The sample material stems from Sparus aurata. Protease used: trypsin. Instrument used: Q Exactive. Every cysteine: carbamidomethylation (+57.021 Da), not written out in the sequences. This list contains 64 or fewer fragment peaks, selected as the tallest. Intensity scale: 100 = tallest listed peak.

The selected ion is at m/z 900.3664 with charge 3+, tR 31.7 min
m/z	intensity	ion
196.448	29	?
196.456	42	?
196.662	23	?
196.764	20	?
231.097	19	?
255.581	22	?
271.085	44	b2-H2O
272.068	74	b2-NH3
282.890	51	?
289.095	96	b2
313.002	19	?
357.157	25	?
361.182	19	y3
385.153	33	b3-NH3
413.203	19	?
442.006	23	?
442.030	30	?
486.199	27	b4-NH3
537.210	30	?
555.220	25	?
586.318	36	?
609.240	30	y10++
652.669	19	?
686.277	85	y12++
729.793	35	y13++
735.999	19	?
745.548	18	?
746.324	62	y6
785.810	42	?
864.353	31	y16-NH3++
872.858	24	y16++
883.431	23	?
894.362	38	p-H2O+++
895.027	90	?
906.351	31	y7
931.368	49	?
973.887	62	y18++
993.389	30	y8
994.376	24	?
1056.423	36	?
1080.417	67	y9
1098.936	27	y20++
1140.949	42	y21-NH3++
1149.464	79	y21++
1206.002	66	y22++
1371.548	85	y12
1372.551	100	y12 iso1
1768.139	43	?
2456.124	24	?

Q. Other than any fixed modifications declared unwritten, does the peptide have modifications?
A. No, none.

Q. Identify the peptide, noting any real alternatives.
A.
* QCITSYSDQSASPGHSSCPQCGER | secure

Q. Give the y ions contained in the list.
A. y3, y6, y7, y8, y9, y10, y12, y13, y16, y18, y20, y21 and y22.